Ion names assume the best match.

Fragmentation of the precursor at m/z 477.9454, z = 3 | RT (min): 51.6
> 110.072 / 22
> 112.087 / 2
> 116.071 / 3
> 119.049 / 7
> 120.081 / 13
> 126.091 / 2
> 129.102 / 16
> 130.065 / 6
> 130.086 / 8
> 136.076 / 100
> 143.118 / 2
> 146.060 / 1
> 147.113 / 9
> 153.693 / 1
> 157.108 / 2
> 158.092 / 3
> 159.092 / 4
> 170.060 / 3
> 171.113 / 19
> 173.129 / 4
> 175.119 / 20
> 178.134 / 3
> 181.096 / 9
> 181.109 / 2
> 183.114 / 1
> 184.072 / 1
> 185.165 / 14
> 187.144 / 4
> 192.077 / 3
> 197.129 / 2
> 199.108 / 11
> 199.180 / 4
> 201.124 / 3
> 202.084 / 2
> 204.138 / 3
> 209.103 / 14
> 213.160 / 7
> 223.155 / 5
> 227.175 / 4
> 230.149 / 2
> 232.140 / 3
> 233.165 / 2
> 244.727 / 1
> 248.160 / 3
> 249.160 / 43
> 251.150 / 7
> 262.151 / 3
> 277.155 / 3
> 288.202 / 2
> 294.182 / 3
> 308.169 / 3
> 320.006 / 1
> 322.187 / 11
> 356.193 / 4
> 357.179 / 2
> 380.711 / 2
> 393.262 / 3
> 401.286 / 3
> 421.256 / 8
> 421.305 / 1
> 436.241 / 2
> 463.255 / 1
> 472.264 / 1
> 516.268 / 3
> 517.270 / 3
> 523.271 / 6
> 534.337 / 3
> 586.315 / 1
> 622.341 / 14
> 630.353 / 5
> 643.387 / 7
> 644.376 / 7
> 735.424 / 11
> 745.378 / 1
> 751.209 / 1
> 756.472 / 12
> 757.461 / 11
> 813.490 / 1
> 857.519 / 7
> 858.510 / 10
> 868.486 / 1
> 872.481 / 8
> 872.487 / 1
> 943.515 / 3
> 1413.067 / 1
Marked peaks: 147.113 [y1+], 248.160 [y2+], 436.241 [y4+], 523.271 [y5+], 622.341 [y6+], 735.424 [y7+], 872.481 [y8+], 943.515 [y9+], 472.264 [y9++], 277.155 [b2+], 129.102 [y1-H2O+], 130.086 [y1-NH3+], 230.149 [y2-H2O+], 116.071 [y2-NH3++], 463.255 [y9-H2O++], 249.160 [a2+], 143.118 [int(VA-CO)], 171.113 [int(VA)], 181.109 [int(AH-CO)], 185.165 [int(LV-CO)], 199.180 [int(IL-CO)], 209.103 [int(AH)], 213.160 [int(LV)], 223.155 [int(HL-CO)], 227.175 [int(IL)], 251.150 [int(HL)], 308.169 [int(VAH)], 322.187 [int(AHL)], 421.256 [int(LVAH)], 110.072 [immonium H], 136.076 [immonium Y]
ID: YILVAHLVSSTTK
Match probability: 99%
Modified residues: none | Elemental formula: C66H110N16O19 | Calculated mass: 1430.8133 Da | Precursor error: +0.7 ppm | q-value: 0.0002 | Protein match: Sortase family protein (BG04_81, A0A0B6AKX9) | Protein positions: 229-241 | Order taken from the database: Y1-I2, L3-V4, S10-T11

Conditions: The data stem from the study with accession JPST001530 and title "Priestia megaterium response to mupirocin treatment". organism=Priestia megaterium NBRC 15308 = ATCC 14581. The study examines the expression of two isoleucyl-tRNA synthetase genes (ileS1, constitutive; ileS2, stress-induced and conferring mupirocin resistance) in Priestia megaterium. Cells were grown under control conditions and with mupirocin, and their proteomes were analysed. Sample conditions: strain: NBRC 15308 (ATCC 14581). The peptides result from digestion with trypsin. Tandem mass spectra were obtained on Q Exactive.